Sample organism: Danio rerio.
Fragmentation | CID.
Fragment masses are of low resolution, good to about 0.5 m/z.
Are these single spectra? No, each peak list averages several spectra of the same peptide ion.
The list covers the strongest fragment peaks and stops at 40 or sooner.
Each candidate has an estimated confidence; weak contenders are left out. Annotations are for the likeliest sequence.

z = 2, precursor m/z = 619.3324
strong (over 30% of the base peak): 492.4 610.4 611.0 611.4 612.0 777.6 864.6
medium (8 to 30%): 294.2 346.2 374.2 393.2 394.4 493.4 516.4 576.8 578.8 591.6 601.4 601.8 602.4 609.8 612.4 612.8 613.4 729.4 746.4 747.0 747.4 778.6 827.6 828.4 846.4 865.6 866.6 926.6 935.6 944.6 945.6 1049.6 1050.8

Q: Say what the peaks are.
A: {"y2 +FK": 294.2, "y3 +V": 393.2, "y4 +V": 492.4, "y6 +WV": 777.6, "y7 +S": 864.6, "y8 +A": 935.6, "y9 +N": 1049.6, "b4": 374.2, "b7 +SWV": 746.4, "b9 +VV": 944.6, "b7-NH3": 729.4, "b8-NH3": 828.4, "b9-H2O": 926.6, "a4": 346.2, "precursor-H2O^2": 610.4, "y4 iso1": 493.4, "y6 iso1": 778.6, "y7 iso1": 865.6}

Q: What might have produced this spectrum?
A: STNASWVVVFK
Est. probability: 0.99
Next best: none close

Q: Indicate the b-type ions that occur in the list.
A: b4, b7 and b9.